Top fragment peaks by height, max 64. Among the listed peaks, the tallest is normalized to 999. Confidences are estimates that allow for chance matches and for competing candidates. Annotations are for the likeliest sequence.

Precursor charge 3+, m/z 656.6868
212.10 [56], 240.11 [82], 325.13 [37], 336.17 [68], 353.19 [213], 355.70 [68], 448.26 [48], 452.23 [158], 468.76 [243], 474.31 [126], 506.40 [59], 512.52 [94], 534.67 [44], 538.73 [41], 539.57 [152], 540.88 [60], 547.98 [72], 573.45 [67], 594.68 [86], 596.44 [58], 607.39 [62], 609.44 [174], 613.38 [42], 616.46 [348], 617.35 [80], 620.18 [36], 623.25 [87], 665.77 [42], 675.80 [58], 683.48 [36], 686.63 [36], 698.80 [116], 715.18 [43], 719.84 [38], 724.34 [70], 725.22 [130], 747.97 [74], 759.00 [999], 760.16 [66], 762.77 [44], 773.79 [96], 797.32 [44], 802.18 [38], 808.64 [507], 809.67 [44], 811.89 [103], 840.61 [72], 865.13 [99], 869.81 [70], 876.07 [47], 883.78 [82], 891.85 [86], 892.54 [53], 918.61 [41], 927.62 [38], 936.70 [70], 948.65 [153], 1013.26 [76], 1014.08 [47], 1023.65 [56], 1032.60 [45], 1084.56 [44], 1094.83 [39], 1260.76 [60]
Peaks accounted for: {"y4": 474.31, "y5": 573.45, "y6++": 355.70, "y8": 936.70, "y8++": 468.76, "y9": 1023.65, "y9++": 512.52, "y10++": 547.98, "y11++": 616.46, "y12++": 665.77, "y13++": 759.00, "y14++": 808.64, "y15++": 865.13, "y16+++": 609.44, "b2": 240.11, "b3": 353.19, "b4": 452.23, "b9": 1032.60, "b12++": 698.80, "b13++": 747.97, "b14++": 797.32, "a2": 212.10, "a3": 325.13, "y14+++ or y10-NH3++": 539.57}
Sequences that fit:
1. (fo)-NPLVWVHASPEHVVVTR | likely
Precursor neutral mass: 1967.039 Da

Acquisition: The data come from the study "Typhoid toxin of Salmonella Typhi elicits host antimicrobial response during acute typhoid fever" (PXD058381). This one is from Homo sapiens. Plasma immunodepleted of 14 abundant proteins (MARS-14), acetone precipitated, S-Trap trypsin digestion; nanoLC (125 min gradient, C18) on Orbitrap Elite, label-free quantification with MaxQuant. The sample: material: blood plasma, immunodepleted of 14 abundant proteins. Protease used: trypsin. Precursors were fragmented using CID; instrument: LTQ Orbitrap Elite. Fragment m/z values are accurate only to about 0.5.